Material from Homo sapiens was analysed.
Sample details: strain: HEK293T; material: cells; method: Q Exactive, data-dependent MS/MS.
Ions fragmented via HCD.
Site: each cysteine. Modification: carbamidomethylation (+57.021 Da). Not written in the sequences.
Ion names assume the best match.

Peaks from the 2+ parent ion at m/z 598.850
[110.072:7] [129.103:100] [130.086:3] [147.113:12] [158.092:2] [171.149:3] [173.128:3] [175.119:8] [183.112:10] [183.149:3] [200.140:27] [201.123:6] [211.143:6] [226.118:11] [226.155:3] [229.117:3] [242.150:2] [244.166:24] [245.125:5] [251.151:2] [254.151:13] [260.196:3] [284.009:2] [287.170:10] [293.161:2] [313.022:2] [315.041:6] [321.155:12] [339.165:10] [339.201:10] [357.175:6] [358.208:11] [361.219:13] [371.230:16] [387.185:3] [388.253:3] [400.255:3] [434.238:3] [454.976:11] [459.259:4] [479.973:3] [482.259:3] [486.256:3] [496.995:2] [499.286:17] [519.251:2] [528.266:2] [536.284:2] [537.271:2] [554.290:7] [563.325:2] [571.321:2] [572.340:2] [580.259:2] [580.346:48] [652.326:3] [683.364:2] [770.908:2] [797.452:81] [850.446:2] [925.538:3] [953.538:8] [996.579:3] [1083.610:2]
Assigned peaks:
- 147.11: y1
- 244.17: y2
- 358.21: y3
- 459.26: y4
- 572.34: y5
- 797.45: y7
- 925.54: y8
- 996.58: y9
- 1083.61: y10
- 201.12: b2
- 400.26: b4
- 953.54: b9
- 129.10: y1-H2O
- 130.09: y1-NH3
- 226.16: y2-H2O
- 683.36: y6-NH3
- 183.11: b2-H2O
- 254.15: b3-H2O
- 361.22: b7-NH3 2+
- 173.13: a2
- 287.17: int. SAK
- 339.20: int. PQI
- 554.29: int. PQITN
Top candidate: ISAKPQITNPK (prob. 90%)
Modified residues: none
Chemical formula: C53H93N15O16
Calculated mass: 1195.6925 Da
Backbone bonds with an ion: 9 of 10
Observed mass: 1195.685 Da
Stretches of unproven order: P5-Q6